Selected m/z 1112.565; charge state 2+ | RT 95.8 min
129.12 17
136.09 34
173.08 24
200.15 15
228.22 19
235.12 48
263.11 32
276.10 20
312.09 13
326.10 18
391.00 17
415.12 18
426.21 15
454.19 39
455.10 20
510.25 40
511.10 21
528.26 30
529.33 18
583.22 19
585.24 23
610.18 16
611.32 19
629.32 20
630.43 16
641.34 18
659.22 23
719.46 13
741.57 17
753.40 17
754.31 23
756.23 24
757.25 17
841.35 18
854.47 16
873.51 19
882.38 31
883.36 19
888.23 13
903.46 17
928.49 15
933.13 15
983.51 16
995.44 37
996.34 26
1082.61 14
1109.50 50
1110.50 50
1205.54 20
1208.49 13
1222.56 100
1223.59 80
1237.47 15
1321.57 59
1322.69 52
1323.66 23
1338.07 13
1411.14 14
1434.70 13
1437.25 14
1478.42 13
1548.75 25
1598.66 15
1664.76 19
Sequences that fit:
- VYLNADNLVLNLQEDSFTR - secure
Mods: none
Molecular formula: C98H154N26O33
Calculated monoisotopic mass: 2223.1172 Da
Share of listed intensity explained: 48%
Bond coverage: 11 of 18
Source protein: Prohibitin (phb2.S, Q6DEB3)
Neutral mass: 2223.115 Da
Residues whose order the peaks leave open: V1-Y2, L3-D6, E14-D15, S16-F17, T18-R19
What each peak is:
  276.10 y2
  510.25 y4
  754.31 y6
  882.38 y7
  995.44 y8
  1109.50 y9
  1222.56 y10
  1321.57 y11
  1434.70 y12
  1548.75 y13
  263.11 b2
  903.46 b8
  1205.54 y10-NH3
  659.22 b6-NH3
  235.12 a2
  136.09 Y immonium
  883.36 y7 isotope
  996.34 y8 isotope
  1223.59 y10 isotope
  1322.69 y11 isotope

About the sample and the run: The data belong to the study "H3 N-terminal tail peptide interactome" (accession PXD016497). The biological source of the sample is Xenopus laevis. Sample details: material: egg extract; extract: biotinylated H3.3 N-terminal tail peptide pull-down, streptavidin beads. Digested with trypsin. Fragmentation: HCD; instrument: Orbitrap Fusion. Low-resolution MS/MS; allow 0.5 m/z on fragment masses.